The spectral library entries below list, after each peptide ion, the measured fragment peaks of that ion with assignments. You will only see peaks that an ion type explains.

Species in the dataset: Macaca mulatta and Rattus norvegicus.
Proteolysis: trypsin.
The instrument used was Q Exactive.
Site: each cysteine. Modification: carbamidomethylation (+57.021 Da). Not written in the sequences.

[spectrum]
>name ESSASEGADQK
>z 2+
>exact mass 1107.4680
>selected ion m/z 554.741
mass,height,ion
84.081,999,imm K-NH3
129.102,716,y1-H2O
734.326,684,y7
518.251,453,y5
199.070,379,b2-H2O
647.292,345,y6
275.170,214,y2
258.142,210,y2-NH3
147.112,184,y1
217.080,183,b2
102.055,174,a1
892.396,170,y9
84.044,162,imm E-H2O
189.086,157,a2
Assignment confidence: secure, 99%

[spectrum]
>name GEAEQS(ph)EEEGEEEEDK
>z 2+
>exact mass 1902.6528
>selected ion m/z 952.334
mass,height,ion
835.328,999,y7
187.070,861,b2
258.107,776,b3
649.262,444,y5
1291.473,418,y11-H3PO4
1093.412,416,y9
964.370,375,y8
201.086,356,EA internal
262.138,332,y2
147.112,331,y1
520.221,281,y4
387.147,279,b4
391.180,176,y3
778.309,155,y6
373.170,142,y3-H2O
1222.447,136,y10
240.095,94,b3-H2O
159.076,93,a2
173.091,79,EA-CO internal
Assignment confidence: secure, 99%